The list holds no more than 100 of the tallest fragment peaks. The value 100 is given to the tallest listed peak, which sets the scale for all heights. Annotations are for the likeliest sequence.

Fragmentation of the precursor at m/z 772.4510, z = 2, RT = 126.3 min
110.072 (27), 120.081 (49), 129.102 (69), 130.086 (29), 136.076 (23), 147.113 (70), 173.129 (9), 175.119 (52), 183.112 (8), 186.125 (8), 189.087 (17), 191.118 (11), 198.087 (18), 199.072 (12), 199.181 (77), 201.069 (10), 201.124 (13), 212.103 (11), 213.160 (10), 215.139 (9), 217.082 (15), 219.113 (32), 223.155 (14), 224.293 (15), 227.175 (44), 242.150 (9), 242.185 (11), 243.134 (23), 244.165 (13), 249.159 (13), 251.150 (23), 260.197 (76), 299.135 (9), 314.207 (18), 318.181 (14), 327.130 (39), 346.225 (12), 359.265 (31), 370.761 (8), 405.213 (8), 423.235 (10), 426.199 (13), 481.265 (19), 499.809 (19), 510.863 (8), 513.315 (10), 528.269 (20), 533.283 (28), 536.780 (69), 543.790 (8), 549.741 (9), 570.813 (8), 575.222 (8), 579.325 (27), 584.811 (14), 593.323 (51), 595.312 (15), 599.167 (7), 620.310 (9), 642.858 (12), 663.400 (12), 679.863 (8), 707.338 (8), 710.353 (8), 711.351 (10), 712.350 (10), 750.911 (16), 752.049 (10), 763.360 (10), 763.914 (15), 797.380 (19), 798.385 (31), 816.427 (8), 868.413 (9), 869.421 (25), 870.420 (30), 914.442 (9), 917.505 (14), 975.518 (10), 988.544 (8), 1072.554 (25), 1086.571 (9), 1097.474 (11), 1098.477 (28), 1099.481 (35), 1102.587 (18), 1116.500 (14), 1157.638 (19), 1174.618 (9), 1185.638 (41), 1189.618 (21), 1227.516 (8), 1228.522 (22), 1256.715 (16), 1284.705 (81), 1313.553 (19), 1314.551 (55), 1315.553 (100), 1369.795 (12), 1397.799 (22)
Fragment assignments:
y1 +K: 147.113
y2 +I: 260.197
y3 +V: 359.265
y8++: 499.809
y11++ +VLD: 663.400
b2 +FA: 219.113
b3 +V: 318.181
b9: 1072.554
b9++: 536.780
b10 +L: 1185.638
b10++: 593.323
b11 +V: 1284.705
b11++: 642.858
b12 +I: 1397.799
y1-H2O: 129.102
y1-NH3: 130.086
y2-H2O: 242.185
b9-NH3++: 528.269
b10-NH3++: 584.811
a2: 191.118
a10: 1157.638
a11: 1256.715
a12: 1369.795
immonium F: 120.081
Candidates:
1) FAVLDRNQQLVIK (firm)
Modified residues: none; Calculated monoisotopic mass: 1542.8882 Da; Error: -0.5 ppm; Matched intensity: 37%; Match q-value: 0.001; Source protein: Coatomer subunit alpha (alphaCOP, O77285); Protein positions: 426-438; Organism: Drosophila melanogaster; Neutral mass: 1542.887 Da

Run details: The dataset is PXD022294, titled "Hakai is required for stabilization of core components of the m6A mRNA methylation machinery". Taxon: Drosophila melanogaster. Sample conditions: strain: S2R+; material: cells; genotype: control knockdown (lacZ dsRNA). Digestion enzyme: trypsin. Setup: Q Exactive Plus, HCD.